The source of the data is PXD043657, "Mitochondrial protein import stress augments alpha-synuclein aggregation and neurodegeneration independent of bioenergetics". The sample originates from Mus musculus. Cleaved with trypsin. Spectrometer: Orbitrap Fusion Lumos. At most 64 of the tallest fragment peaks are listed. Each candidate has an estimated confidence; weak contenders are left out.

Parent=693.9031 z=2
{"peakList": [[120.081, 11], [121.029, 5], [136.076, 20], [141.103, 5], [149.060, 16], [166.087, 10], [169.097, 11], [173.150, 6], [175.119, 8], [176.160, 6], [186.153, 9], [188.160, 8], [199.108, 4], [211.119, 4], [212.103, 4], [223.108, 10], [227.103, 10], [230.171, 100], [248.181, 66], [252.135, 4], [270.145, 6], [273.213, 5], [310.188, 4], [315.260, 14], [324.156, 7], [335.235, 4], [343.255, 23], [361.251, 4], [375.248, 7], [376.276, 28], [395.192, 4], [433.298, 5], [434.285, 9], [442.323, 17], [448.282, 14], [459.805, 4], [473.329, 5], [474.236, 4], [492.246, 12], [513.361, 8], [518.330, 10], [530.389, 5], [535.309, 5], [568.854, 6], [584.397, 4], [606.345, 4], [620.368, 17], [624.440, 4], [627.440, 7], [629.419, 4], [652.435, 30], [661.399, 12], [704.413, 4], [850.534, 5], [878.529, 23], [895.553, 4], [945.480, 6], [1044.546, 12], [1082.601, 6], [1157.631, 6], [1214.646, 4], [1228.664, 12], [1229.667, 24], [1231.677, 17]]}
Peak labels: whole tag = 230.171 | b4-NH3 = 652.435 | b1 = 343.255 | b6-NH3 = 878.529 | b2 = 442.323 | b6(2+) = 448.282 | a1 = 315.260 | y5 = 492.246 | y10 = 1044.546 | imm F = 120.081 | y2 = 223.108 | y1 = 166.087 | b3 = 513.361 | y3 = 324.156 | b5-NH3(2+) = 375.248 | internal PAT = 270.145 | y9 = 945.480 | y5-H2O = 474.236 | y4 = 395.192 | b6 = 895.553 | internal PAT-H2O = 252.135
Assignment: (tmt)-LVARPEPATGF
P(correct): 99%
Next best: -
Molecular formula: C61[13C]4H104N15[15N]O17
Calculated mass: 1385.7870 Da
Precursor error: +3.4 ppm
Bond coverage: 8 of 10
Protein: Fascin (Fscn1, Q61553)
Residues: 202-212
Organism: Mus musculus
Measured neutral mass: 1385.792 Da
Order taken from the database: R4-E6